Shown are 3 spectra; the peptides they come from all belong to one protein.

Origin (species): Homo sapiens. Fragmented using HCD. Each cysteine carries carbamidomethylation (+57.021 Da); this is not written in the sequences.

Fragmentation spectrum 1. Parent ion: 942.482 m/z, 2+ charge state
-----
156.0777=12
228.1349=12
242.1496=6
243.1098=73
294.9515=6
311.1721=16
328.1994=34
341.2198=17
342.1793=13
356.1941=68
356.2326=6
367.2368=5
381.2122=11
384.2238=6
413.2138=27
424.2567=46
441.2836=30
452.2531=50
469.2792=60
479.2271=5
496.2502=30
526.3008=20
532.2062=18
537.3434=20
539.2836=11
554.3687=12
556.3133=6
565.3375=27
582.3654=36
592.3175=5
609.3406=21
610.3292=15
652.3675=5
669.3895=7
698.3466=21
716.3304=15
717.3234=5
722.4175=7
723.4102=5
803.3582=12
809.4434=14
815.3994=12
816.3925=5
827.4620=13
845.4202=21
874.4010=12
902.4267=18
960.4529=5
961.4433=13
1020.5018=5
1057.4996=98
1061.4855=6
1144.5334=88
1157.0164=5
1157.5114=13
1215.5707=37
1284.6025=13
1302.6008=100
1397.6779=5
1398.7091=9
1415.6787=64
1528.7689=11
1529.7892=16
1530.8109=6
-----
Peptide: GANLLLSASPDFGDIAVSH, 0.99
Annotation: [(1302.6008, "y13"), (1057.4996, "y10"), (1144.5334, "y11"), (243.1098, "b3"), (356.1941, "b4"), (1415.6787, "y14"), (469.2792, "b5"), (452.2531, "b5-NH3"), (1215.5707, "y12"), (582.3654, "b6"), (328.1994, "a4"), (441.2836, "a5"), (413.2138, "y4"), (565.3375, "b6-NH3"), (845.4202, "y8"), (698.3466, "y7"), (526.3008, "y5"), (532.2062, "int(PDFGD)"), (341.2198, "int(NLL)"), (827.4620, "b9"), (1284.6025, "y13-H2O"), (342.1793, "y3"), (228.1349, "int(NL)"), (554.3687, "a6"), (156.0777, "y1"), (1528.7689, "y15"), (722.4175, "b8-H2O"), (669.3895, "b7"), (723.4102, "b8-NH3"), (960.4529, "y9"), (1397.6779, "y14-H2O"), (652.3675, "b7-NH3")]

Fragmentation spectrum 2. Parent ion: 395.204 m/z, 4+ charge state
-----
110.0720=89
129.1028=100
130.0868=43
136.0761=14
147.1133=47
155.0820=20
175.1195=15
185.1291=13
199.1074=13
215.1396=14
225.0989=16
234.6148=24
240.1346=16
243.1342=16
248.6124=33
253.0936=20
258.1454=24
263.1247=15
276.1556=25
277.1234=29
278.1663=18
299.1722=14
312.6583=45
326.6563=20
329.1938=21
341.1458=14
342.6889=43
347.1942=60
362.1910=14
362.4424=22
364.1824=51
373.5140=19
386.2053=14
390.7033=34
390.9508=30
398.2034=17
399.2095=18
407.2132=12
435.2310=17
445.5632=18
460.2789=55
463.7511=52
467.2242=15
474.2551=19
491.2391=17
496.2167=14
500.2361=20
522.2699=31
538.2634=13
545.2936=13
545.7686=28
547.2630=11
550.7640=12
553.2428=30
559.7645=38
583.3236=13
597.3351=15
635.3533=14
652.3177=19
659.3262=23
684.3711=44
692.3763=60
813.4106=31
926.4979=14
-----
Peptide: DKDHGVLESHLAEK, 0.99
Annotation: [(129.1028, "y1-H2O"), (110.0720, "imm H"), (347.1942, "y3"), (460.2789, "y4"), (463.7511, "y8++"), (147.1133, "y1"), (684.3711, "y6"), (342.6889, "y6++"), (130.0868, "y1-NH3"), (559.7645, "b10++"), (390.7033, "prec-H2O++++"), (248.6124, "b4++"), (813.4106, "y7"), (390.9508, "prec-NH3++++"), (553.2428, "b5"), (277.1234, "b5++"), (276.1556, "y2"), (258.1454, "y2-H2O"), (659.3262, "y12-NH3++"), (326.6563, "b6++"), (253.0936, "int(DH)"), (373.5140, "b10+++"), (445.5632, "y12+++"), (491.2391, "b9++"), (398.2034, "y7-H2O++"), (225.0989, "int(SH)"), (243.1342, "int(LE)"), (597.3351, "y5"), (467.2242, "int(LESH)"), (299.1722, "y5++"), (926.4979, "y8"), (215.1396, "int(LE-CO)"), (496.2167, "b4"), (341.1458, "b3-H2O"), (185.1291, "int(LA)"), (407.2132, "y7++"), (550.7640, "b10-H2O++")]

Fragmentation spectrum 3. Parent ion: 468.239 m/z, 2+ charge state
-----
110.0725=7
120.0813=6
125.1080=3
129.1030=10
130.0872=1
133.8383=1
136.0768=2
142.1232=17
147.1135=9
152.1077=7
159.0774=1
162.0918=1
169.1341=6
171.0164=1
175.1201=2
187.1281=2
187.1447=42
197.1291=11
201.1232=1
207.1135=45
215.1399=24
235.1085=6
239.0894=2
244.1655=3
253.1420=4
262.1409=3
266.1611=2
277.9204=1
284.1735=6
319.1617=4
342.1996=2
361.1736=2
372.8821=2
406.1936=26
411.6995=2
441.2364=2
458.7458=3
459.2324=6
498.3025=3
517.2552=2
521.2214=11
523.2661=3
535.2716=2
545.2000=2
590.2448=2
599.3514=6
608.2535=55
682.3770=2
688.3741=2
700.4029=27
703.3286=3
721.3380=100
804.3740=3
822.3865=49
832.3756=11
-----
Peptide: LTLSDSGDK, 0.99
Annotation: [(721.3380, "y7"), (608.2535, "y6"), (822.3865, "y8"), (187.1447, "a2"), (406.1936, "y4"), (215.1399, "b2"), (197.1291, "b2-H2O"), (521.2214, "y5"), (129.1030, "y1-H2O"), (147.1135, "y1"), (459.2324, "prec-H2O++"), (319.1617, "y3"), (703.3286, "y7-H2O"), (262.1409, "y2"), (804.3740, "y8-H2O"), (411.6995, "y8++"), (590.2448, "y6-H2O"), (361.1736, "y7++"), (130.0872, "y1-NH3"), (201.1232, "int(LS)")]

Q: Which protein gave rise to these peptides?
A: Soluble calcium-activated nucleotidase 1 (CANT1, Q8WVQ1).

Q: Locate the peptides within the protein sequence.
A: LTLSDSGDK (134-142), DKDHGVLESHLAEK (148-161), GANLLLSASPDFGDIAVSH (316-334).

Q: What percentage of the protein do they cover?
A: Residue count: 42 covered of 401 total (10%).